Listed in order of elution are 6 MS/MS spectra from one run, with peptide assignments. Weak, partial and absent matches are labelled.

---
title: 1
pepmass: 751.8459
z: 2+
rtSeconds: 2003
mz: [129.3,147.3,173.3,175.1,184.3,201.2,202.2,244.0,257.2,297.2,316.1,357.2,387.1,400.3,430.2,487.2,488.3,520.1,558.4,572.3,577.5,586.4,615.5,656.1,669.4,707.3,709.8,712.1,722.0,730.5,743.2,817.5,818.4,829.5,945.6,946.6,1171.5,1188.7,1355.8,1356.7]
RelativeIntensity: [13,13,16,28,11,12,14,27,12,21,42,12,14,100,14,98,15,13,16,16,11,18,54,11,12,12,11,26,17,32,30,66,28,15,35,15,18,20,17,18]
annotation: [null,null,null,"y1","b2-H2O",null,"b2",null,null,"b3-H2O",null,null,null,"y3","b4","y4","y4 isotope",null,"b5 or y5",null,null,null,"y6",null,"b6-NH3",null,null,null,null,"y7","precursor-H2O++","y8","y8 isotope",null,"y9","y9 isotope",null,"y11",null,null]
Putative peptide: [Carbamyl]-ASLDQQSDGASPQR
Reliability: 0.85
Other contenders: something else (0.15)
Molecular formula: C58H95N21O26
Theoretical neutral mass: 1501.6757 Da
Explained intensity: 63%
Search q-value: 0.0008

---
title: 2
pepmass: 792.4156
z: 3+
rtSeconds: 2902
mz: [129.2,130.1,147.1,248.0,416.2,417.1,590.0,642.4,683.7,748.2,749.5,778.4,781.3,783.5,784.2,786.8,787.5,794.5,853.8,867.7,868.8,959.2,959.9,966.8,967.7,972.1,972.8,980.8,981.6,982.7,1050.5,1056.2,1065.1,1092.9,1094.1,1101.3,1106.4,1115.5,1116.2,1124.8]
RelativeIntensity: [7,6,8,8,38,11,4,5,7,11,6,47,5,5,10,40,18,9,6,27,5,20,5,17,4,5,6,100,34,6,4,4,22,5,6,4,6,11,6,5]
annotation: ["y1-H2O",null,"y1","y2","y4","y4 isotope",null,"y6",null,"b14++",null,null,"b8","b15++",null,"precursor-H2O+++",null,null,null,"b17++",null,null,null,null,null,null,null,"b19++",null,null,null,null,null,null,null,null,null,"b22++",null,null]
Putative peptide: [Carbamyl]-SIGLGRPGGRIEEEAPAPEPATK
Reliability: 0.35
Other contenders: something else (0.65)

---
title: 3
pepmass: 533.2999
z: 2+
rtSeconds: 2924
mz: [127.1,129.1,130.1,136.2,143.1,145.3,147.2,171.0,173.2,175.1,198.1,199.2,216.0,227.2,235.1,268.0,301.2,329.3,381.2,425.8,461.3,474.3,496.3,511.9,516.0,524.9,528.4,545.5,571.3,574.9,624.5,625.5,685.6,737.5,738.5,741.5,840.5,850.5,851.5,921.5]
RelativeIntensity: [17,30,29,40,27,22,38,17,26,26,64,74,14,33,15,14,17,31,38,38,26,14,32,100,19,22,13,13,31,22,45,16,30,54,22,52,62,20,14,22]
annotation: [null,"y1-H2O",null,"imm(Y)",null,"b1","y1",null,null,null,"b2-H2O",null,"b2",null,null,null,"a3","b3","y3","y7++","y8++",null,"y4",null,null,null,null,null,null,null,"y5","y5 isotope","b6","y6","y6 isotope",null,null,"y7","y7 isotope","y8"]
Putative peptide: [Carbamyl]-TALIKDYAK
Reliability: 0.85
Other contenders: something else (0.15)
Molecular formula: C48H80N12O15
Theoretical neutral mass: 1064.5866 Da
Explained intensity: 49%
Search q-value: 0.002

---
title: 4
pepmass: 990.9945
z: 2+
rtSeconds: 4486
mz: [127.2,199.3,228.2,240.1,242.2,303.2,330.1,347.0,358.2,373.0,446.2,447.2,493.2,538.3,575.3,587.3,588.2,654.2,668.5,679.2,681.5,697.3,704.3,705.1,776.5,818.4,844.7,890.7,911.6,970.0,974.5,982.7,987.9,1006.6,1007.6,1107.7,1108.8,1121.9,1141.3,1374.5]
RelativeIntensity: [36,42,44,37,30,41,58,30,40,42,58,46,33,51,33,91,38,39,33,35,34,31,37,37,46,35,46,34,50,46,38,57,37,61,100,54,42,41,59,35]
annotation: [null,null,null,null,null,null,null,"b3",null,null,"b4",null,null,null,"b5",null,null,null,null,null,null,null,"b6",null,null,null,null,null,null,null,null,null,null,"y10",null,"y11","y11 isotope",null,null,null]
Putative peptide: [Carbamyl]-DGMVEEAVTPAHIAGVVSR
Reliability: 0.35
Other contenders: something else (0.65)

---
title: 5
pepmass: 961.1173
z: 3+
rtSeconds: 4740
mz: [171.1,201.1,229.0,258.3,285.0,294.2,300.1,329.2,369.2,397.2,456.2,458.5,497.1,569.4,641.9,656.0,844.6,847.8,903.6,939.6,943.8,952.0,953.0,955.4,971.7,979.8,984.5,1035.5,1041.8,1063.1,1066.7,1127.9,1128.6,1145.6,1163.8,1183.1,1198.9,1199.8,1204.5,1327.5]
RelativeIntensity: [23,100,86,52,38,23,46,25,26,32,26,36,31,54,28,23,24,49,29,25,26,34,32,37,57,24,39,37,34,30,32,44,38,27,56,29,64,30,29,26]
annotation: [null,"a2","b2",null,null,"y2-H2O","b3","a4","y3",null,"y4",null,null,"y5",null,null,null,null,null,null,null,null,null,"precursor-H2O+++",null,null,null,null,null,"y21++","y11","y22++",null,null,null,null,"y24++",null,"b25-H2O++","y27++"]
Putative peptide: DIAGEAAEGLVC[Carbamidomethyl]DVANDN[Deamidated]GGGQVVLSGHR
Reliability: 0.60
Other contenders: DIAGEAAEGLVC[Carbamidomethyl]DVAN[Deamidated]DNGGGQVVLSGHR (0.10); something else (0.30)
The doubt is over which residue is modified.

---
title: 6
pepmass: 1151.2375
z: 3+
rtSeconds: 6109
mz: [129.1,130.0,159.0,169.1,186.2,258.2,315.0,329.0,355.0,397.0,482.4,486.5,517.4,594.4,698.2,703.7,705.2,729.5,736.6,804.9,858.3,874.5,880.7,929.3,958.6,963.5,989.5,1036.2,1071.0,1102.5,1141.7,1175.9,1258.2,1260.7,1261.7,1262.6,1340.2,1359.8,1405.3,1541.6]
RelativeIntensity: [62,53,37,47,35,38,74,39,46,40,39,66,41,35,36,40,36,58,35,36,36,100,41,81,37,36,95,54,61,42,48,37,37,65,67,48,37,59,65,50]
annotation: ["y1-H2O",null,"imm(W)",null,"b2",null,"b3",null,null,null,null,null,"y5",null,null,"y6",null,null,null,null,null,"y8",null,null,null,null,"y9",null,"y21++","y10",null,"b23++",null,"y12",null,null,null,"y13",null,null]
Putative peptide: NAEGASWAKPNWPVVAN[Deamidated]GEIVSALDGNWGALEK
Reliability: 0.80
Other contenders: something else (0.20)

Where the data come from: This one is from Methylorubrum extorquens PA1. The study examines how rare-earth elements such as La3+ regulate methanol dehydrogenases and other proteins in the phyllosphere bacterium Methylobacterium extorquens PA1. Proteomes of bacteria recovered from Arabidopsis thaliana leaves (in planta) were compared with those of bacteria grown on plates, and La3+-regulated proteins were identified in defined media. Experimental condition: strain: PA1; material: bacterial cells. Digestion was done with trypsin. Spectra were acquired by HCD fragmentation; the instrument was Orbitrap Fusion. Fragment tolerance: 0.5 m/z.